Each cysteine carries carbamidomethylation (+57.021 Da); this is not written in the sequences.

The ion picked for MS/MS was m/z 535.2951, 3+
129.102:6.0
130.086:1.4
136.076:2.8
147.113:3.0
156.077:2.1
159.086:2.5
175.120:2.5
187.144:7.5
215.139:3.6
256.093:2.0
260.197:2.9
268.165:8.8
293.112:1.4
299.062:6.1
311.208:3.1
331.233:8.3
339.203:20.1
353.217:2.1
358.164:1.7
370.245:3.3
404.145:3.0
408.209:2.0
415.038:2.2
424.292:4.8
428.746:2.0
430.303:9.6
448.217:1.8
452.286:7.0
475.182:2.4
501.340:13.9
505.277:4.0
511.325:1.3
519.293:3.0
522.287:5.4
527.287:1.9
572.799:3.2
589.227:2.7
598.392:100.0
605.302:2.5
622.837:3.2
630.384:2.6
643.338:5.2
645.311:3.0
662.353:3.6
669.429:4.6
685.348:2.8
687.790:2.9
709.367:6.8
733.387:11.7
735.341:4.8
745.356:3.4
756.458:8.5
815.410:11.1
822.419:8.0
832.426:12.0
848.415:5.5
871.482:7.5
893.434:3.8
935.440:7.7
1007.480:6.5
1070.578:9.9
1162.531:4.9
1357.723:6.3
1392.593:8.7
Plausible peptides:
1. LKQYEADSAPAVALK - almost certain, 99%
PTMs: none
Elemental formula: C72H118N18O23
Calculated mass: 1602.8617 Da
Precursor mass error: +1.1 ppm
Share of listed intensity explained: 58%
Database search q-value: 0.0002
From protein: Photosystem I reaction center subunit III, chloroplastic (PSAF, P12356)
Location: 91-105
Residues whose order the peaks leave open: L1-Q3, Y4-E5
Identified fragments: {"y1-H2O": 129.102, "y1-NH3": 130.086, "imm Y": 136.076, "y1": 147.113, "y2": 260.197, "PAV internal": 268.165, "YE internal": 293.112, "y3": 331.233, "APAV internal": 339.203, "b3-NH3": 353.217, "b3": 370.245, "y4": 430.303, "PAVAL internal": 452.286, "y5": 501.340, "y11-H2O++": 527.287, "y6": 598.392, "b5": 662.353, "y7": 669.429, "b6": 733.387, "y8": 756.458, "b7": 848.415, "y9": 871.482, "b8": 935.440}

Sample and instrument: In terms of species, the sample is from Chlamydomonas reinhardtii. Recorded for this sample: material: cells, membrane-enriched pellet; treatment: UV-B; time: 16 h; medium: High Salt Medium. Digestion: trypsin. The instrument was Q Exactive HF.